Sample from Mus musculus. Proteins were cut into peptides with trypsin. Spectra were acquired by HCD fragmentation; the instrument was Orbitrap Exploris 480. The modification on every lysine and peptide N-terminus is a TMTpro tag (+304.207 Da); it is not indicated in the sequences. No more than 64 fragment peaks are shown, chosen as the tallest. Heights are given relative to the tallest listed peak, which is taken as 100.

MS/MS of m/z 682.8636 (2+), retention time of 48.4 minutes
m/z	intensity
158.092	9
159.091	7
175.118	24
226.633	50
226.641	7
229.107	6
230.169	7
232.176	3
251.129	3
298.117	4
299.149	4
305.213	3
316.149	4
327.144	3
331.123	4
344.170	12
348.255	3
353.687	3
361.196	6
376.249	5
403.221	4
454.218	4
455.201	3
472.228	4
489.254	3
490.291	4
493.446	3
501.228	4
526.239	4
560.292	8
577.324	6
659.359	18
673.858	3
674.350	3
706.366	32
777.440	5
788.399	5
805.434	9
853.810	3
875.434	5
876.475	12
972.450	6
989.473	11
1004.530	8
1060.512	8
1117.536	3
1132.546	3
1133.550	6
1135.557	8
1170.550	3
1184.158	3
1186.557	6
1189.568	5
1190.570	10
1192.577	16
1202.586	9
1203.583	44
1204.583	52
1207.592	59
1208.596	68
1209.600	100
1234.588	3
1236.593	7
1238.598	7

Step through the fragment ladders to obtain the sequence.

Precursor m/z 682.8636 at 2+ works out to 1363.713 Da neutral mass.

y ladder as read from the C-terminus, with water plus a proton (19.018) as the base:
y1 175.118: +156.100 = R
y2 361.196: +186.078 = W
y3 489.254: +128.058 = Q
y4 560.292: +71.038 = A
y5 659.359: +99.067 = V
y6 788.399: +129.040 = E
y7 875.434: +87.035 = S
y8 989.473: +114.039 = N
Gap between the last y ion and the whole peptide (MH+): 375.25 = A with the terminal +304.21

b series, read from the N-terminus, starting from a proton (1.007):
b1 376.249: +375.242 = A with the terminal +304.21
b2 490.291: +114.042 = N
b3 577.324: +87.033 = S
b4 706.366: +129.042 = E
b5 805.434: +99.068 = V
b6 876.475: +71.041 = A
b7 1004.530: +128.055 = Q
From the last b ion up to MH+ less water: 342.18 = a gap that fits R + W (order open)

The peptide ANSEVAQWR is the match, with a theoretical mass of 1363.717 Da.

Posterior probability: 0.99
What each peak is: 158.092 -> y1-NH3, 159.091 -> imm(W), 175.118 -> y1, 305.213 -> whole tag, 316.149 -> int SEV, 331.123 -> int NSE, 344.170 -> y2-NH3, 348.255 -> a1, 361.196 -> y2, 376.249 -> b1, 472.228 -> y3-NH3, 489.254 -> y3, 490.291 -> b2, 560.292 -> y4, 577.324 -> b3, 659.359 -> y5, 673.858 -> prec-H2O 2+, 674.350 -> prec-NH3 2+, 706.366 -> b4, 777.440 -> a5, 788.399 -> y6, 805.434 -> b5, 875.434 -> y7, 876.475 -> b6, 972.450 -> y8-NH3, 989.473 -> y8, 1004.530 -> b7